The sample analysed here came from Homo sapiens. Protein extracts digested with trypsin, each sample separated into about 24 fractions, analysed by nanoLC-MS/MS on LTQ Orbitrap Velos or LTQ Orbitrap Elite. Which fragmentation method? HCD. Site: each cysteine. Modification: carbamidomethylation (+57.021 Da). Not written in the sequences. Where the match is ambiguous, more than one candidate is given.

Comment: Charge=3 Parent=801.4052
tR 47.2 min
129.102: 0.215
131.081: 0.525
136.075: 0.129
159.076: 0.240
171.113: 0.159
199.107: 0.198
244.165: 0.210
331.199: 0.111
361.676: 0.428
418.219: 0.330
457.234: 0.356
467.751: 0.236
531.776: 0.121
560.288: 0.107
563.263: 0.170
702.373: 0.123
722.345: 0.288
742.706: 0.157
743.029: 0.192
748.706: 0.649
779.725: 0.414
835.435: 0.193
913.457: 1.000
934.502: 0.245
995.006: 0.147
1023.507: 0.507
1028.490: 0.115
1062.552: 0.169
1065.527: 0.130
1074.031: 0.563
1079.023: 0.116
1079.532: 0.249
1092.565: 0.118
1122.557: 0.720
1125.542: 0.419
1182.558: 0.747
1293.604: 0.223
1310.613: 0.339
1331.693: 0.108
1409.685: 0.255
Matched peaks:
244.165  y_2 +PK
331.199  y_3 +S
702.373  y_6 +LEE
913.457  y_8 +PN
457.234  y_8 2+
1028.490  y_9 +D
1125.542  y_10 +P
1182.558  y_11 +G
1310.613  y_12 +Q
1409.685  y_13 +V
995.006  y_18 2+
1023.507  y_19 2+ +G
1074.031  y_20 2+ +T
1122.557  y_21 2+ +P
748.706  y_21 3+
159.076  b_2 +SA
1092.565  b_11
129.102  y_1-H2O
1293.604  y_12-NH3
1065.527  y_20-NH3 2+
131.081  a_2
171.113  GI internal
199.107  PT internal
Ranking:
* SAPTGITDHIVQGPDPNLEESPK | 0.90
Modifications: none; Formula: C103H164N28O38; Theoretical neutral mass: 2401.1761 Da; Matched intensity: 69%; Source protein: OCIA domain-containing protein 1 (OCIAD1, Q9NX40); Protein positions: 171-193; Species: Homo sapiens; Measured neutral mass: 2401.194 Da